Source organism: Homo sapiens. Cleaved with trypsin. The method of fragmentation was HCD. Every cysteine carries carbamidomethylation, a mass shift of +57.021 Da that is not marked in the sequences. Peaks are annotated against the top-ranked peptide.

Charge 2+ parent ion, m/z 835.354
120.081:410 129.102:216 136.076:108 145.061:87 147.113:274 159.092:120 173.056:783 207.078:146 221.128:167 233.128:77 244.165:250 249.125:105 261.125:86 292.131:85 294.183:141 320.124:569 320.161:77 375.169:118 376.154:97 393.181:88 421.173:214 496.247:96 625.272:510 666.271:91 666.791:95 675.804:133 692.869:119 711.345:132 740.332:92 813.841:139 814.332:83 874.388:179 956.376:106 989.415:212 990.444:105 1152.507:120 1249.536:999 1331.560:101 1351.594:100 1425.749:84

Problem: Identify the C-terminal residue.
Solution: Lysine (K).

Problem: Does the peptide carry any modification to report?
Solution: Yes. Modification entry: carbamylation on the N-terminus.

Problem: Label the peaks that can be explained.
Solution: 1249.536 = y10, 173.056 = b1, 320.124 = b2, 625.272 = y10 2+, 120.081 = F immonium, 147.113 = y1, 129.102 = y1-H2O, 421.173 = b3, 989.415 = y8, 874.388 = y7, 221.128 = int. FT-CO, 294.183 = y2, 675.804 = y11 2+, 711.345 = y6, 136.076 = Y immonium, 249.125 = int. FT, 376.154 = int. PYD, 496.247 = y4, 666.791 = y11-H2O 2+, 740.332 = y12-H2O 2+, 393.181 = a3, 145.061 = a1, 261.125 = int. PY, 292.131 = a2, 233.128 = int. PY-CO

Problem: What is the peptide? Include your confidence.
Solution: (+43.01)-EFTPYDYSQSDFK (prob. 99%)

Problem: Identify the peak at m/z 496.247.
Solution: The signal at m/z 496.247 corresponds to y4, namely the last 4 residues (SDFK), charge 1+.